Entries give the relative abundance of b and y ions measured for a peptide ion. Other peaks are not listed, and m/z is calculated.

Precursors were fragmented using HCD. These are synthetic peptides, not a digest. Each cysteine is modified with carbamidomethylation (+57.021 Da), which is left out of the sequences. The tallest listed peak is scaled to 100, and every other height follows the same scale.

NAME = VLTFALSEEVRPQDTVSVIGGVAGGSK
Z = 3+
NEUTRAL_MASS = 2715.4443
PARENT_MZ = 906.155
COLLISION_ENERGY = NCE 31
147.113 38 = y1
213.160 100 = b2
234.145 24 = y2
291.166 20 = y3
314.207 41 = b3
348.188 13 = y4
419.225 39 = y5
461.276 22 = b4
518.293 3 = y6
532.313 21 = b5
575.315 29 = y7
632.336 41 = y8
645.397 3 = b6
745.420 17 = y9
793.415 6 = b14++
814.442 15 = y17++
863.976 30 = y18++
928.497 19 = y19++
931.521 53 = y11
993.019 18 = y20++
1036.535 69 = y21++
1043.065 10 = b19++
1093.077 35 = y22++
1128.595 22 = y23++
1131.637 9 = y13
1202.129 46 = y24++
1245.684 31 = b11
1246.664 19 = y14
1252.653 16 = y25++
1470.795 2 = b13
1471.775 8 = y16
1627.876 5 = y17

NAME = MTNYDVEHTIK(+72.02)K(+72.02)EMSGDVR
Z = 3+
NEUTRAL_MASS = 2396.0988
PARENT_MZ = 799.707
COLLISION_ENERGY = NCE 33
175.119 28 = y1
233.095 18 = b2
274.187 100 = y2
347.138 6 = b3
389.214 5 = y3
533.268 24 = y5
664.308 26 = y6
772.891 7 = y12++
793.351 43 = y7
944.459 6 = y15++
993.467 32 = y8
1025.991 15 = y16++
1083.013 24 = y17++
1193.583 31 = y9
1306.667 14 = y10
1404.646 6 = b11
1407.715 24 = y11
1544.774 13 = y12

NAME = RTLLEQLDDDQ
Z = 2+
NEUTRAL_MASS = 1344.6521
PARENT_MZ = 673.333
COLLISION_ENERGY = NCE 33
147.076 86 = y1
258.156 4 = b2
262.103 50 = y2
307.187 3 = b5++
371.240 24 = b3
377.130 7 = y3
484.324 64 = b4
492.157 8 = y4
605.241 5 = y5
613.367 100 = b5
741.425 95 = b6
854.509 44 = b7
969.536 75 = b8
1084.563 72 = b9
1199.590 98 = b10

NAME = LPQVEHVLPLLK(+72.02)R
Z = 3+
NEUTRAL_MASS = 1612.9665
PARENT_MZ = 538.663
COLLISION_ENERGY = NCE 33
175.119 10 = y1
211.144 11 = b2
339.203 1 = b3
349.732 24 = y5++
352.690 12 = b6++
375.235 4 = y2
402.224 10 = b7++
406.274 3 = y6++
488.319 12 = y3
524.337 3 = y8++
567.314 5 = b5
601.403 11 = y4
638.393 2 = y10++
698.456 100 = y5
702.422 4 = y11++
704.373 26 = b6
750.948 14 = y12++
803.441 12 = b7
811.540 20 = y6
910.608 6 = y7
916.525 3 = b8
1047.667 4 = y8
1176.710 3 = y9
1275.778 3 = y10

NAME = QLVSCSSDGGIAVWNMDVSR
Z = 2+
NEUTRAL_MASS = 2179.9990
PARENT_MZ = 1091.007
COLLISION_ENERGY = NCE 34
175.119 100 = y1
242.150 52 = b2
262.151 27 = y2
341.218 40 = b3
361.219 51 = y3
721.330 36 = y6
907.409 73 = y7
1006.477 30 = y8
1077.515 85 = y9
1304.642 30 = y12
1506.701 51 = y14
1593.733 28 = y15

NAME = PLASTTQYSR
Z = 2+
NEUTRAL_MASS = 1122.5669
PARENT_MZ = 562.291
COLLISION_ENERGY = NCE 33
175.119 23 = y1
211.144 28 = b2
262.151 2 = y2
282.181 11 = b3
369.213 2 = b4
425.214 3 = y3
553.273 3 = y4
654.321 9 = y5
755.368 13 = y6
842.400 36 = y7
913.437 100 = y8
1026.521 32 = y9

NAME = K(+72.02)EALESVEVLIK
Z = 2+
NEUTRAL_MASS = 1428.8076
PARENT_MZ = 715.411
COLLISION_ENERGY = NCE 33
147.113 100 = y1
260.197 16 = y2
330.166 58 = b2
365.685 1 = b6++
373.281 21 = y3
401.203 88 = b3
415.219 36 = b7++
472.349 15 = y4
514.287 11 = b4
601.392 12 = y5
643.330 4 = b5
700.460 7 = y6
730.362 2 = b6
787.492 26 = y7
829.430 3 = b7
916.535 39 = y8
958.473 4 = b8
1029.619 29 = y9
1057.541 2 = b9
1100.656 64 = y10
1229.699 19 = y11

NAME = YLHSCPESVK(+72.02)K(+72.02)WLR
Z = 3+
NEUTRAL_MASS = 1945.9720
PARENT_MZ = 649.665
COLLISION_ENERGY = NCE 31
175.119 85 = y1
277.155 2 = b2
288.203 42 = y2
337.703 13 = y4++
414.214 24 = b3
437.761 27 = y5++
474.282 60 = y3
487.295 6 = y6++
501.246 9 = b4
530.811 1 = y7++
595.332 1 = y8++
637.298 2 = b10++
674.398 91 = y4
723.874 1 = y10++
758.329 3 = b6
874.515 100 = y5
886.937 1 = b13++
887.372 3 = b7
973.583 32 = y6
1060.615 15 = y7
1189.658 1 = y8

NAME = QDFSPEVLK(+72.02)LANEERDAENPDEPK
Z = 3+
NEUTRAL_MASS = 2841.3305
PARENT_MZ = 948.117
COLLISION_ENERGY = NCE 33
147.113 17 = y1
244.093 51 = b2
244.166 100 = y2
373.208 14 = y3
391.161 25 = b3
478.193 10 = b4
585.288 34 = y5
699.331 10 = y6
771.837 8 = y13++
807.356 16 = y14++
863.898 11 = y15++
899.411 9 = y8
963.956 22 = y16++
1020.498 25 = y17++
1070.032 14 = y18++
1183.079 57 = y20++
1226.596 22 = y21++
1300.130 14 = y22++
1613.704 8 = y14
1726.788 7 = y15

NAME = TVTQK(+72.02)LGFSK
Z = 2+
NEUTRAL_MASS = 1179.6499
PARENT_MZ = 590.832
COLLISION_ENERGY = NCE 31
147.113 40 = y1
201.123 76 = b2
276.163 5 = y5++
302.171 17 = b3
381.213 21 = y3
430.230 22 = b4
438.235 43 = y4
440.250 21 = y7++
490.774 20 = y8++
551.319 36 = y5
630.346 5 = b5
743.430 6 = b6
751.435 35 = y6
879.493 11 = y7
980.541 100 = y8
1034.552 1 = b9
1079.609 3 = y9

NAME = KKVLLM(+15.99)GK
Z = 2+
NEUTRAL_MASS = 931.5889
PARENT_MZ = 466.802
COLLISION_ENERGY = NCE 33
147.113 24 = y1
351.170 65 = y3
464.254 48 = y4
577.338 100 = y5
676.406 57 = y6

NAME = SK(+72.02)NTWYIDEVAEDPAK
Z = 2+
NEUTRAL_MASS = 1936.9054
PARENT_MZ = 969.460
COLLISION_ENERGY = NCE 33
147.113 20 = y1
218.150 5 = y2
288.155 79 = b2
315.203 100 = y3
402.198 39 = b3
430.230 28 = y4
503.246 24 = b4
559.272 13 = y5
630.309 43 = y6
729.378 20 = y7
858.420 22 = y8
973.447 49 = y9
1086.531 66 = y10
1249.595 96 = y11
1435.674 40 = y12
1536.722 19 = y13
1650.765 21 = y14

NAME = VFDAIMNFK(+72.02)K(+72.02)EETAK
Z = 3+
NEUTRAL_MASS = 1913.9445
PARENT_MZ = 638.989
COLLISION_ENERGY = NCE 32
147.113 73 = y1
218.150 30 = y2
247.144 18 = b2
319.198 10 = y3
362.171 10 = b3
389.203 7 = y6++
433.208 28 = b4
448.240 33 = y4
489.261 22 = y7++
546.292 11 = b5
562.795 1 = y8++
577.283 37 = y5
669.842 12 = b10++
677.333 21 = b6
685.337 4 = y10++
741.879 12 = y11++
777.398 100 = y12++
777.399 100 = y6
834.911 7 = y13++
938.444 4 = b8
977.515 39 = y7
1124.583 19 = y8
1138.560 1 = b9
1238.626 21 = y9
1369.667 10 = y10

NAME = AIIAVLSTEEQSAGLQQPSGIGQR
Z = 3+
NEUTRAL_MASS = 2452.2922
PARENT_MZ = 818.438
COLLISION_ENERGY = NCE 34
175.119 92 = y1
185.128 38 = b2
298.213 35 = b3
360.199 18 = y3
369.250 20 = b4
468.318 15 = b5
617.337 15 = y6
714.389 100 = y7
842.448 39 = y8
970.506 25 = y9
1140.612 28 = y11